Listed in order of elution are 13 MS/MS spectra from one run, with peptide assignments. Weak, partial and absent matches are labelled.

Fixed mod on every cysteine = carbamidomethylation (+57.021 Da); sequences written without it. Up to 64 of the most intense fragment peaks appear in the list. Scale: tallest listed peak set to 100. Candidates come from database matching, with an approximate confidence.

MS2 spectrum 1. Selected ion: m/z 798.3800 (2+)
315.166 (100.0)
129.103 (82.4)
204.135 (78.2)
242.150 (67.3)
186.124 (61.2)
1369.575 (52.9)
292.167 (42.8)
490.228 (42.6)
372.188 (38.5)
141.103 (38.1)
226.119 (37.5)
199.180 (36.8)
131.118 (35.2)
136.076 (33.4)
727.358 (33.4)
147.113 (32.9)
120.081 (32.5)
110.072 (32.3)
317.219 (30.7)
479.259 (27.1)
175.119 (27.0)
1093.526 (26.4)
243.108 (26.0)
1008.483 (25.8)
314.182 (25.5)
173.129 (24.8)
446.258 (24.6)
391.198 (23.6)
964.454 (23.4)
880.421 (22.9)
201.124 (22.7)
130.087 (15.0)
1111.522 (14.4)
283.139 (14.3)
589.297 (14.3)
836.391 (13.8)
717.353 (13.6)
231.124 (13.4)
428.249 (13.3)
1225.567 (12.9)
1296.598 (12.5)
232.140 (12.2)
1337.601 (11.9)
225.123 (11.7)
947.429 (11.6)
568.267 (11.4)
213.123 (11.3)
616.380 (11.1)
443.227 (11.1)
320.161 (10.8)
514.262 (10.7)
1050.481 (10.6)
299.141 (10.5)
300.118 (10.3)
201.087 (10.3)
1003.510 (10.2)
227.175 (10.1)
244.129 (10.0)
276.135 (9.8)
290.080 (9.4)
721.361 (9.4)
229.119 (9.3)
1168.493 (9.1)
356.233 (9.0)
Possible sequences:
1. LQQ[Deamidated]NFQDNQFQGK [leaning, 80%]
2. LQQNFQDNQFQGK via the M+1 peak [doubtful, 15%]
A deamidated peptide is hard to tell from a heavier isotope of the unmodified one.
Peaks accounted for for the leading candidate: y1 (147.113), y2 (204.135), y4 (479.259), y6 (721.361), y7 (836.391), y8 (964.454), y9 (1111.522), y10 (1225.567), b2 (242.150), y1-H2O (129.103), y1-NH3 (130.087), y2-H2O (186.124), y3-H2O (314.182), y3-NH3 (315.166), y8-NH3 (947.429), y9-H2O (1093.526), y11-NH3 (1337.601), b2-NH3 (225.123), imm(F) (120.081)

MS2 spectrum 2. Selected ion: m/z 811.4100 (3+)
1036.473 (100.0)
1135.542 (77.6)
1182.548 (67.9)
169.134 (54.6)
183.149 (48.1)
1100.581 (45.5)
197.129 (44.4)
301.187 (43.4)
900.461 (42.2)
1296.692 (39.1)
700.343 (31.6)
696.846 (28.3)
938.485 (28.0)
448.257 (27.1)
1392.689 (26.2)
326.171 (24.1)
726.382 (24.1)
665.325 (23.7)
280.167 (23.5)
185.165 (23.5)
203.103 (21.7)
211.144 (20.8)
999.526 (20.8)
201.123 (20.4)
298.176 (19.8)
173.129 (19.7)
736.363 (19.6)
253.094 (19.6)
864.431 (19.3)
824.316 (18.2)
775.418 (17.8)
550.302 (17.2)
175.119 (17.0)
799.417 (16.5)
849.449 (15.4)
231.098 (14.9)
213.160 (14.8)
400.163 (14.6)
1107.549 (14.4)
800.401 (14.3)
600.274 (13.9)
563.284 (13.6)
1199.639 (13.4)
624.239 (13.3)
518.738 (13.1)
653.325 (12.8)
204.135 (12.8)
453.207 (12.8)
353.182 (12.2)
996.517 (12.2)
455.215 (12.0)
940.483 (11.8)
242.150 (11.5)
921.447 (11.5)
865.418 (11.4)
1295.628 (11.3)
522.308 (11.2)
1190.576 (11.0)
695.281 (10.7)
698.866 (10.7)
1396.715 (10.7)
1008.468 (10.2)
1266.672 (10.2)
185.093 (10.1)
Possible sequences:
1. VLEAHDAQGDVPVTVTVHDFPGK via the M+1 peak [fairly confident, 90%]
Peaks accounted for: y2 (204.135), y3 (301.187), y4 (448.257), y5 (563.284), y6 (700.343), y7 (799.417), y8 (900.461), y9 (999.526), y10 (1100.581), y11 (1199.639), y12 (1296.692), b2 (213.160), b5 (550.302), b6 (665.325), b7 (736.363), b8 (864.431), b9 (921.447), b10 (1036.473), b10 2+ (518.738), b11 (1135.542), a2 (185.165), a5 (522.308), a11 (1107.549), internal VP-CO (169.134), internal VT-CO (173.129), internal VP (197.129), internal VT (201.123), internal HD (253.094), internal PVT-H2O (280.167), internal PVT (298.176), internal HDF (400.163)
Probably co-isolated: TEPIDEYCVQQLK, charge 2, m/z 811.89; its peaks: b2 (231.098), y6 (775.418), y7 (938.485), y9 (1182.548), y10 (1295.628), y11 (1392.689)

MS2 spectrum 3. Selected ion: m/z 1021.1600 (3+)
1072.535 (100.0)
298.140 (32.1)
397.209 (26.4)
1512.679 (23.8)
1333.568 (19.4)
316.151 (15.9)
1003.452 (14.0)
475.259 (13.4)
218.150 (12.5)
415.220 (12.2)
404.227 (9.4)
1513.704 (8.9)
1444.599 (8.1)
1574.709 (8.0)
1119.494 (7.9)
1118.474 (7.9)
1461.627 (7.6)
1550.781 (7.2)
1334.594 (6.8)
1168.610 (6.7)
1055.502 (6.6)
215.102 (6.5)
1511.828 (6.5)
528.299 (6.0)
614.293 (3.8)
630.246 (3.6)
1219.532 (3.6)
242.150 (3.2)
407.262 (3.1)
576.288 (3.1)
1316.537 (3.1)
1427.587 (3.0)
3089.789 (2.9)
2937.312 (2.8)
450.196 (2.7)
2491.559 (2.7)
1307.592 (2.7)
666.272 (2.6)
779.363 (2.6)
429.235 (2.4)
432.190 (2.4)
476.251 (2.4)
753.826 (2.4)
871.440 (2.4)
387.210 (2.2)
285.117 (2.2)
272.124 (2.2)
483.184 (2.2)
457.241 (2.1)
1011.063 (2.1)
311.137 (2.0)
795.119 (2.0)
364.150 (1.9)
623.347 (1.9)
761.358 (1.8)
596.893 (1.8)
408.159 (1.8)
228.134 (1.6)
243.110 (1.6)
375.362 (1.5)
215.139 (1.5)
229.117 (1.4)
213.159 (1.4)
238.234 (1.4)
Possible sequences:
1. [Acetyl]-ENAGDVAFVKDVTVLQNTDGNNNEAWAK [fairly confident, 85%]
2. anything else [doubtful, 15%]
Peaks accounted for: y2 (218.150), y3 (404.227), y4 (475.259), y9 (1003.452), y10 (1118.474), y11 (1219.532), y12 (1333.568), y13 (1461.627), y14 (1574.709), y12-NH3 (1316.537), y13-NH3 (1444.599), b10-H2O (1055.502), internal NAG (243.110), internal GDV (272.124), internal DVT-H2O (298.140), internal DVT (316.151), internal LQNT (457.241)

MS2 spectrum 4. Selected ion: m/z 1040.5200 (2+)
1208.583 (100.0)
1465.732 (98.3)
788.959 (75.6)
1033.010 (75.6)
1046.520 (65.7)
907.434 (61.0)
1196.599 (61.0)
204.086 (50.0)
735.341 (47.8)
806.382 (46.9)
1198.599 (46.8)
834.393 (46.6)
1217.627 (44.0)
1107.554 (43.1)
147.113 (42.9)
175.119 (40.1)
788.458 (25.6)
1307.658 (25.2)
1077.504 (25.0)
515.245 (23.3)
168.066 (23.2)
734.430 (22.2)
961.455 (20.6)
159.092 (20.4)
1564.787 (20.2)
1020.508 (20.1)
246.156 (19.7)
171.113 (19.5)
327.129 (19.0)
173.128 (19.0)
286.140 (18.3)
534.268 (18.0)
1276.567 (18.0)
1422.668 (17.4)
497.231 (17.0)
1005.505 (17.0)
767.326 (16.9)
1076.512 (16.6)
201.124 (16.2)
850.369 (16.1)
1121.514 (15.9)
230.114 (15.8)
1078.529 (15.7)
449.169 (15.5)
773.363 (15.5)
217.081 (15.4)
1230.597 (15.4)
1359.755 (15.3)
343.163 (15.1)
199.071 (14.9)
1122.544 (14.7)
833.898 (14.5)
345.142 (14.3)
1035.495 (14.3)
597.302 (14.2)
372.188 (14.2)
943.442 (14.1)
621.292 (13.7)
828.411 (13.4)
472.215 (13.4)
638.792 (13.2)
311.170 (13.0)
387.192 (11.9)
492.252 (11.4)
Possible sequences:
1. AVDTQVGTVTSLTAGGSGGSWK via the M+1 peak [fairly confident, 90%]
Peaks accounted for: y1 (147.113), y5 (534.268), y6 (621.292), y8 (735.341), y9 (806.382), y10 (907.434), y11 (1020.508), y12 (1107.554), y13 (1208.583), y14 (1307.658), y16 (1465.732), y17 (1564.787), b2 (171.113), b3 (286.140), b4 (387.192), b5 (515.245), b5-H2O (497.231), internal TAG (230.114), internal DTQ-H2O (327.129), internal DTQ (345.142), imm(W) (159.092)

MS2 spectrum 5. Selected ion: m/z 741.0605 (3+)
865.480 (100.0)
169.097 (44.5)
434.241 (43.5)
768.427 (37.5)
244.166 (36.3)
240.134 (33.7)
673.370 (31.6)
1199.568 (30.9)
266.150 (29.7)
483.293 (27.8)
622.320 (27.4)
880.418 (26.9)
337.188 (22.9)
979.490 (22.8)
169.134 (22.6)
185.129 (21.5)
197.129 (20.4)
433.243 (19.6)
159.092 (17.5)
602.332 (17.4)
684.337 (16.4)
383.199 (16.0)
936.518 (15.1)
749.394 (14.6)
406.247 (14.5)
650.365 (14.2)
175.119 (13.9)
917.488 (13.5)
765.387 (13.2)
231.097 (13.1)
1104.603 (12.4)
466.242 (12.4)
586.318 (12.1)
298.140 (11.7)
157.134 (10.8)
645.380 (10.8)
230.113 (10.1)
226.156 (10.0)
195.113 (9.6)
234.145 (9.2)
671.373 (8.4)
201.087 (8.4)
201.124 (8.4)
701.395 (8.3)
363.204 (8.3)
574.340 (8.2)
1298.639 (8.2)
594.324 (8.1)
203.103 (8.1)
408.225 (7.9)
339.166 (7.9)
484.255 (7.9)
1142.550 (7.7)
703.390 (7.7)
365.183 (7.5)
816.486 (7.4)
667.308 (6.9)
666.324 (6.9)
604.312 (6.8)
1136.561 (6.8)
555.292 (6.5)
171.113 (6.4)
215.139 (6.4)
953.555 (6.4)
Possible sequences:
1. AEPVWTPPAPAPAAPPSTPAAPK [fairly confident, 90%]
Peaks accounted for: y2 (244.166), y5 (483.293), y7 (671.373), y8 (768.427), y9 (865.480), y9 2+ (433.243), y10 (936.518), y12 (1104.603), b2 (201.087), b3 (298.140), b6 (684.337), y2-H2O (226.156), b6-H2O (666.324), internal APA (240.134), internal PPA (266.150), internal PAPA (337.188), internal PPAP (363.204), internal PAPAA (408.225), internal PPAPA (434.241), internal PVWT (484.255), imm(W) (159.092)
Probably co-isolated: IAVGYVDDTQFVR, charge 2, m/z 741.88; its peaks: y1 (175.119), b2 (185.129), y5 (650.365), y6 (765.387), y7 (880.418), y8 (979.490), y9 (1142.550), y10 (1199.568), y11 (1298.639)

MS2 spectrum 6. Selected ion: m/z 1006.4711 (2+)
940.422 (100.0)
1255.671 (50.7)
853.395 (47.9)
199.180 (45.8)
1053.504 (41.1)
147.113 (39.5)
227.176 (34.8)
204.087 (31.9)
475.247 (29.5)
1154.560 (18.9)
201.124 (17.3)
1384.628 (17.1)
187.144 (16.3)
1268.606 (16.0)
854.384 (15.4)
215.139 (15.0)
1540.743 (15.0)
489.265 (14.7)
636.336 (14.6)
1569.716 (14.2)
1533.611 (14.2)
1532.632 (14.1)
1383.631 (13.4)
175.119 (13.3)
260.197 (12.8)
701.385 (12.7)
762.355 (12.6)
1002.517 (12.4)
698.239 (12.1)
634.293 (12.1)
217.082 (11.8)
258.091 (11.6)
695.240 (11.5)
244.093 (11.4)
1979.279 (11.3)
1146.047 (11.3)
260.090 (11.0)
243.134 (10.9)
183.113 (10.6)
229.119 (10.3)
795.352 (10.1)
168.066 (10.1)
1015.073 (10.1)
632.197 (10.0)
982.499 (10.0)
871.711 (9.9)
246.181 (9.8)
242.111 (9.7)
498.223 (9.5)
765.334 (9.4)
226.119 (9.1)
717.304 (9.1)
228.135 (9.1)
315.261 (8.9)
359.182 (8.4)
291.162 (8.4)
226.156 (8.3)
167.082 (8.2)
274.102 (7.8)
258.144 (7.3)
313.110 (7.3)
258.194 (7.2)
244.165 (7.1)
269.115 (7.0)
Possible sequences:
1. LLTDGEDNTISGCFNEVK [confident, 99%]
Peaks accounted for: y1 (147.113), y2 (246.181), y4 (489.265), y5 (636.336), y7 (853.395), y8 (940.422), y9 (1053.504), y10 (1154.560), y11 (1268.606), y12 (1383.631), y14 (1569.716), b2 (227.176), a2 (199.180), internal ISG (258.144), internal TDG (274.102), y12 isotope (1384.628)

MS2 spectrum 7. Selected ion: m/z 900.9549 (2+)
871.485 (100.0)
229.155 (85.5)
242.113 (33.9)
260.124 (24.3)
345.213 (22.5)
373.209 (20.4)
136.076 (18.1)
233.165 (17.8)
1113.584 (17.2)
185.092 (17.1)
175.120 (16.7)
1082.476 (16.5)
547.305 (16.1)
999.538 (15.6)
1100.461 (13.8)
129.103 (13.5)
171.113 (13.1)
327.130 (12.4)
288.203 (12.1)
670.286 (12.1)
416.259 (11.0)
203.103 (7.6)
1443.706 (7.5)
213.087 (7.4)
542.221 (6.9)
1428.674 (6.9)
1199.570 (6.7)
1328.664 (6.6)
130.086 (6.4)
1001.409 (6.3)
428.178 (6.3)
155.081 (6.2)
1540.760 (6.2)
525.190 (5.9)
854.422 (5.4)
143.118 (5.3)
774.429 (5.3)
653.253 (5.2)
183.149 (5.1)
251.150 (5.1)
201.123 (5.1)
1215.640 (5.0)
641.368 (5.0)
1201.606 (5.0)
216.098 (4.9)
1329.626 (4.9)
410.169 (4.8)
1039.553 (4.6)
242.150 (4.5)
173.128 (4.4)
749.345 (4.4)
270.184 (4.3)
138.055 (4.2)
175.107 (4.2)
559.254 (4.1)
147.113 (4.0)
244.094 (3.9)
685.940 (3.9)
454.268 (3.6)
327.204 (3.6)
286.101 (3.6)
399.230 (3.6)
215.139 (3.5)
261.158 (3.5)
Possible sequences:
1. FLPDNTNQPNIMQLR [confident, 99%]
Peaks accounted for: y1 (175.120), y2 (288.203), y3 (416.259), y4 (547.305), y6 (774.429), y7 (871.485), y8 (999.538), y9 (1113.584), y11 (1328.664), y12 (1443.706), y13 (1540.760), b2 (261.158), y3-NH3 (399.230), a2 (233.165), internal PDN (327.130), internal PDNT (428.178), internal PDNTN (542.221)

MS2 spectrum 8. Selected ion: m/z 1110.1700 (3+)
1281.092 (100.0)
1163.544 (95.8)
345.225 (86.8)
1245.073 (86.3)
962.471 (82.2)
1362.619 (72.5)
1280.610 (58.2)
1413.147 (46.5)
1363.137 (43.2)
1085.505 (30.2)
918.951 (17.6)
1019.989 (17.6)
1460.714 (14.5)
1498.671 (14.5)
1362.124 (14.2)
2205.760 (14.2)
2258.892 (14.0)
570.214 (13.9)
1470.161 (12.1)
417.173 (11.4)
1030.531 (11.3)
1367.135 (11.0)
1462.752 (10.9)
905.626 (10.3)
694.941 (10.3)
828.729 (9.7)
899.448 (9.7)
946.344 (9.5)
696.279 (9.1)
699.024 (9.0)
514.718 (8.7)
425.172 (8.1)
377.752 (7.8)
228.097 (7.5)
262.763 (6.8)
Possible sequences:
1. STGSGN[Deamidated]TYAYGVMDSGYRPNLSPEEAYDLGR [tentative, 55%]
2. STGSGNTYAYGVMDSGYRPNLSPEEAYDLGR via the M+1 peak [doubtful, 30%]
A deamidated peptide is hard to tell from a heavier isotope of the unmodified one.
Peaks accounted for for the leading candidate: y3 (345.225), y13 (1460.714), y16 2+ (918.951), y17 2+ (962.471), y18 2+ (1019.989), y19 2+ (1085.505), y21 2+ (1163.544), y22 2+ (1245.073), y23 2+ (1280.610), y24 2+ (1362.124), y26 2+ (1470.161), y27 2+ (1498.671), b3-H2O (228.097)

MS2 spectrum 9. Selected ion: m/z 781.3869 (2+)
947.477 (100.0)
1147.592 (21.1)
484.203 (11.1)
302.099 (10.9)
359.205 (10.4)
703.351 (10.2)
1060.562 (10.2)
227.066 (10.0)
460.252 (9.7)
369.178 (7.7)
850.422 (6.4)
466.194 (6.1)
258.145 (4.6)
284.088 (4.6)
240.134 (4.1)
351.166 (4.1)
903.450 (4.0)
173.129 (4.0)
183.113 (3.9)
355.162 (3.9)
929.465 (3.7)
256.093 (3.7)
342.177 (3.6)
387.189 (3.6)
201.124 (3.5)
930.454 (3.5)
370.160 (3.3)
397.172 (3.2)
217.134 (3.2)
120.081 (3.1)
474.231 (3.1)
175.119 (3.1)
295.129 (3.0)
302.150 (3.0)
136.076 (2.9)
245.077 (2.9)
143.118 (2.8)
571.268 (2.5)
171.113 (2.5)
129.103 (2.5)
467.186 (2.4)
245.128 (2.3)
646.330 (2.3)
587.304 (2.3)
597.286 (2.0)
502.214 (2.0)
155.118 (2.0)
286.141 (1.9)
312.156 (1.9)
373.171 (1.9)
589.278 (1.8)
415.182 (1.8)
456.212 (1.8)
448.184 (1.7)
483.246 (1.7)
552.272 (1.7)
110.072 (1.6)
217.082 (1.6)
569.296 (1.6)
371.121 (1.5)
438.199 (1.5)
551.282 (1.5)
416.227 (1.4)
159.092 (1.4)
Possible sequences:
1. EDGLSLPFGWTPSR [confident, 99%]
Peaks accounted for: y1 (175.119), y3 (359.205), y4 (460.252), y5 (646.330), y6 (703.351), y7 (850.422), y8 (947.477), y9 (1060.562), y10 (1147.592), b2 (245.077), b3 (302.099), b4 (415.182), b5 (502.214), y2-NH3 (245.128), y3-NH3 (342.177), y8-H2O (929.465), y8-NH3 (930.454), b2-H2O (227.066), b3-H2O (284.088), b4-H2O (397.172), b5-H2O (484.203), b6-H2O (597.286), a2 (217.082), a4 (387.189), internal GL-CO (143.118), internal GL (171.113), internal LS-CO (173.129), internal LS-H2O (183.113), internal LS (201.124), internal GLS-H2O (240.134), internal GLS (258.145), internal DGL (286.141), internal PFG (302.150), internal DGLS (373.171), internal PFGWT (589.278), imm(F) (120.081), imm(W) (159.092)

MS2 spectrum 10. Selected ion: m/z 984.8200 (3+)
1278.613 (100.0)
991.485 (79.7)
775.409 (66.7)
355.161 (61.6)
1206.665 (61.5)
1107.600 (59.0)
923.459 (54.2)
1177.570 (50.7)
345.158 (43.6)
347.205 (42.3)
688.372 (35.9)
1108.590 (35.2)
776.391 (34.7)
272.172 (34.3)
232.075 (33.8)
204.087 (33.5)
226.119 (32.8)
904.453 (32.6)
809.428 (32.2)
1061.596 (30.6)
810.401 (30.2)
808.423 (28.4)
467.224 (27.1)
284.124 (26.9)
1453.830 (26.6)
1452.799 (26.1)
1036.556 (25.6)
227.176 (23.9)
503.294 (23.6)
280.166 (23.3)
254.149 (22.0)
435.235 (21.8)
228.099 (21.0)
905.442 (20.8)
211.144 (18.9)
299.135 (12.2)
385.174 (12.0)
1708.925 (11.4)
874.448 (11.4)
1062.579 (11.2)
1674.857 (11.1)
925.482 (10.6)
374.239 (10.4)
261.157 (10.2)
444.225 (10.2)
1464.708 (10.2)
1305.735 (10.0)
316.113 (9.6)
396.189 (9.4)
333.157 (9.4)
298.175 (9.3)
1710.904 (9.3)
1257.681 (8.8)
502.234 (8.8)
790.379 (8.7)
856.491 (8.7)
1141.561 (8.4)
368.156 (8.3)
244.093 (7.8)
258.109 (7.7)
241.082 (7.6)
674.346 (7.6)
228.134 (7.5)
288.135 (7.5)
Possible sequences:
1. ACLVQGFFPQEPLSVTWSESGQGVTAR via the M+1 peak [fairly confident, 90%]
Peaks accounted for: y3 (347.205), y5 (503.294), y7 (688.372), y8 (775.409), y9 (904.453), y10 (991.485), y11 (1177.570), y12 (1278.613), y14 (1464.708), y16 (1674.857), b2 (232.075), b3 (345.158), b4 (444.225), b7 (776.391), b8 (923.459), b8-H2O (905.442), internal PL (211.144), internal PQ (226.119), internal VQ (228.134), internal QE (258.109), internal PLS-H2O (280.166), internal TW (288.135), internal PLS (298.175), internal QGF (333.157), internal PQE (355.161), internal FPQE (502.234)

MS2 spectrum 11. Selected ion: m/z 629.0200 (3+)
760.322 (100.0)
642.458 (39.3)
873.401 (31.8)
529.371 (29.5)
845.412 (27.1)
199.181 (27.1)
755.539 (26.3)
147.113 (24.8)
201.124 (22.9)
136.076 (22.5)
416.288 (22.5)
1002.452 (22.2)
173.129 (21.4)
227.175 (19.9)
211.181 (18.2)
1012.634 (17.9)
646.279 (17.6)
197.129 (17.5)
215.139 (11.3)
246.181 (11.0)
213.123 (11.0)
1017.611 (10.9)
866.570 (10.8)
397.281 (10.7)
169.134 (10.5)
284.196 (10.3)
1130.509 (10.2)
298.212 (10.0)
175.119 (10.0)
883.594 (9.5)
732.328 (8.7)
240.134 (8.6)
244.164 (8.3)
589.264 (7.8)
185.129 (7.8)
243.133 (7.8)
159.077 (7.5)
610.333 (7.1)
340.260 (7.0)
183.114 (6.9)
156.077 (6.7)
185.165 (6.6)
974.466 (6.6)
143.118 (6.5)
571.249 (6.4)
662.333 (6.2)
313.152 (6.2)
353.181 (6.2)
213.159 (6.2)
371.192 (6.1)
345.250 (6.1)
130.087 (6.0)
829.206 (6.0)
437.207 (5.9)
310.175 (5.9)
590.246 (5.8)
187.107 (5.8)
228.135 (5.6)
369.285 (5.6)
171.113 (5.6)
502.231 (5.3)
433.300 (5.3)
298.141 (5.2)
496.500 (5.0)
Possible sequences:
1. DRETSGNLEQLLLAVVK [confident, 99%]
Peaks accounted for: y1 (147.113), y2 (246.181), y3 (345.250), y3 2+ (173.129), y4 (416.288), y5 (529.371), y6 (642.458), y7 (755.539), y8 (883.594), y9 (1012.634), b4 (502.231), b6 (646.279), b7 (760.322), b8 (873.401), b8 2+ (437.207), b9 (1002.452), b10 (1130.509), y1-NH3 (130.087), y8-NH3 (866.570), b5-H2O (571.249), a7 (732.328), a8 (845.412), internal AV-CO (143.118), internal AV (171.113), internal LA (185.129), internal LL-CO (199.181), internal LE-CO (215.139), internal LL (227.175), internal NL (228.135), internal LE (243.133), internal LAV (284.196), internal LLA (298.212), internal LLL (340.260), internal LEQ-H2O (353.181), internal LEQ (371.192), internal LLAV (397.281)

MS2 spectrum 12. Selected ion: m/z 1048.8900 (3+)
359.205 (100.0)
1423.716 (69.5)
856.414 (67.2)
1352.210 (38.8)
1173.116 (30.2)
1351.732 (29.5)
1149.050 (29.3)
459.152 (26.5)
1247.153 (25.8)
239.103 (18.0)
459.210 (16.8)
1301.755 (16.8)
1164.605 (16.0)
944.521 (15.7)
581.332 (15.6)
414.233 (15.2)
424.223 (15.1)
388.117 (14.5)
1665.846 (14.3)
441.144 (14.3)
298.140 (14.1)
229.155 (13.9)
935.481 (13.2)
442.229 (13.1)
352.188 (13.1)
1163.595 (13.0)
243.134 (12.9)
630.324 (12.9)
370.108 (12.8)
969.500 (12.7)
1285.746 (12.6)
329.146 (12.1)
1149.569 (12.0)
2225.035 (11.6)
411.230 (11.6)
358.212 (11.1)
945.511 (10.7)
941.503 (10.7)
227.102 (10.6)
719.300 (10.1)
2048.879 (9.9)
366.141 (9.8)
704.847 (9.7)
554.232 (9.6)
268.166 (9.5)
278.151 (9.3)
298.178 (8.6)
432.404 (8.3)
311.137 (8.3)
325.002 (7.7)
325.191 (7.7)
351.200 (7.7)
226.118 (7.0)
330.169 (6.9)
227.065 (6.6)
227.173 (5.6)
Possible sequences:
1. SSGPLPIFPLEQ[Deamidated]LVNKPVEELPEGVDPSR [tentative, 60%]
2. SSGPLPIFPLEQLVNKPVEELPEGVDPSR via the M+1 peak [doubtful, 25%]
3. SSGPLPIFPLEQLVN[Deamidated]KPVEELPEGVDPSR [doubtful, 5%]
Peaks accounted for for the leading candidate: y3 (359.205), y6 (630.324), y8 (856.414), y9 (969.500), y13 (1423.716), y15 (1665.846), y22 2+ (1247.153), y24 2+ (1352.210), b4 (329.146), b5 (442.229), y5-H2O 2+ (278.151), y21-H2O 2+ (1164.605), b4-H2O (311.137), b5-H2O (424.223), a5 (414.233), internal PE (227.102), internal LE (243.134), internal GPL (268.166), internal PIF (358.212)

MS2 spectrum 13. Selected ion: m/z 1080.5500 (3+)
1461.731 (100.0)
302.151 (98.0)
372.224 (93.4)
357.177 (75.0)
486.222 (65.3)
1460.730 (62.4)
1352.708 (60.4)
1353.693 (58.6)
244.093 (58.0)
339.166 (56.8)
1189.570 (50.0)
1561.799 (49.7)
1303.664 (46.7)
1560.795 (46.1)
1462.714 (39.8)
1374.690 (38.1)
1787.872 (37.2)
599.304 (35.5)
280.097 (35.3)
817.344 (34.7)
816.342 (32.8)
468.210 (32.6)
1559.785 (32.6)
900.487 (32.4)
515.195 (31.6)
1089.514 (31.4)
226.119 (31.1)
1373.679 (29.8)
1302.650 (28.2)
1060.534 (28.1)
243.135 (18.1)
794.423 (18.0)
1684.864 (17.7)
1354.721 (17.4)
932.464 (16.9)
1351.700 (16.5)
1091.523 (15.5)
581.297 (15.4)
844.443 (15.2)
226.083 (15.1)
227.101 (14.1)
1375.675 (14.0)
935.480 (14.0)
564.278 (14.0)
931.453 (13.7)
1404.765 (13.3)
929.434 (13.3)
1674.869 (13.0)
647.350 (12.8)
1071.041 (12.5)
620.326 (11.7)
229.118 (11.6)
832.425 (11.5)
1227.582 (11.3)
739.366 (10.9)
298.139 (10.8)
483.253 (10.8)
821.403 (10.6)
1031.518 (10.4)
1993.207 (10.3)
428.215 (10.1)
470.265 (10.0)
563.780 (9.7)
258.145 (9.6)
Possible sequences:
1. [Acetyl]-NSDPEQLKKELNELVSAIEEHFFQPQK [fairly confident, 90%]
Peaks accounted for: y3 (372.224), y5 (647.350), y6 (794.423), y8 (1060.534), y9 (1189.570), y10 (1302.650), y11 (1373.679), y12 (1460.730), y13 (1559.785), b2 (244.093), y2-NH3 (258.145), y4-NH3 (483.253), y18-NH3 2+ (1071.041), b2-H2O (226.083), b14-NH3 2+ (832.425), internal ELN-H2O (339.166), internal ELN (357.177), internal LNEL (470.265), internal ELNE (486.222), y11 isotope (1374.690), y12 isotope (1461.731), y13 isotope (1560.795), y13 2nd isotope (1561.799)

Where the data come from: Source species: Homo sapiens. Recorded for this sample: material: colon mucosa biopsy (sigmoid); clinical group: ulcerative colitis (non-inflamed tissue); method: nanoLC C18, Q Exactive Plus, positive DDA, label-free. Fragmentation by HCD.